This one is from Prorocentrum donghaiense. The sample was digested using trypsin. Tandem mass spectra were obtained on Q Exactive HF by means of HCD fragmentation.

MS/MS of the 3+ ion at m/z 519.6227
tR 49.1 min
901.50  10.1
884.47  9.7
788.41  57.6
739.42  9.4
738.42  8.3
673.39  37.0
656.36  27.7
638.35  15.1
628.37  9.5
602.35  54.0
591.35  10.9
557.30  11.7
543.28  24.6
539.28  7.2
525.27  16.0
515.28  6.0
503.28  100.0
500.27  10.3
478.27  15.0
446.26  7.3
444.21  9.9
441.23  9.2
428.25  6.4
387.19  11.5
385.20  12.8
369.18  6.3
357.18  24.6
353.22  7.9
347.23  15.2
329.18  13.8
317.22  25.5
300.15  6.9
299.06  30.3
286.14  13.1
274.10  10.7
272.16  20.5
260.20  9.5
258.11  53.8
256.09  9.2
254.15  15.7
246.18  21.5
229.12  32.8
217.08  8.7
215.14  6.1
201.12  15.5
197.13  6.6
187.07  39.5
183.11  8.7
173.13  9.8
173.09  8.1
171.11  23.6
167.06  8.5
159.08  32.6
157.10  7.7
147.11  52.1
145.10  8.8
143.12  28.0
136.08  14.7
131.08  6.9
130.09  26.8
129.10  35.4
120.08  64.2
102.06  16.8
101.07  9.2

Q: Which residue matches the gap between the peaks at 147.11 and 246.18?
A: The peaks are 99.07 apart, matching valine (V) with residue mass 99.07.

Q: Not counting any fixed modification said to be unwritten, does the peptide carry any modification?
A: No, there is none to report.

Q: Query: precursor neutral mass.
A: From (m/z − 1.00728) × 3 we get 1555.846 Da.

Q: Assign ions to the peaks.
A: 147.11 y_1, 246.18 y_2, 317.22 y_3, 446.26 y_4, 503.28 y_5, 602.35 y_6, 673.39 y_7, 788.41 y_8, 901.50 y_9, 171.11 b_2, 385.20 b_4, 543.28 b_6, 656.36 b_7, 884.47 b_9, 129.10 y_1-H2O, 130.09 y_1-NH3, 428.25 y_4-H2O, 525.27 b_6-H2O, 638.35 b_7-H2O, 143.12 a_2, 515.28 a_6, 628.37 a_7, 131.08 int TG-CO, 157.10 int GV, 159.08 int TG, 187.07 int DA, 201.12 int LD-CO, 217.08 int DT, 229.12 int LD, 254.15 int TGL-H2O, 256.09 int DTG-H2O, 258.11 int GEA, 272.16 int TGL, 274.10 int DTG, 286.14 int DAV, 300.15 int LDA, 357.18 int AVGE, 387.19 int DTGL, 102.06 immonium E

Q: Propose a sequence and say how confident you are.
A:
1. LGVDTGLLDAVGEAVK - 99%

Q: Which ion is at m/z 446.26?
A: At m/z 446.26: y_4, corresponding to the last 4 residues (EAVK), charge 1+.

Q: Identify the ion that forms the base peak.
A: Ion: y_5. m/z: 503.28. Corresponds to the last 5 residues (GEAVK), charge 1+.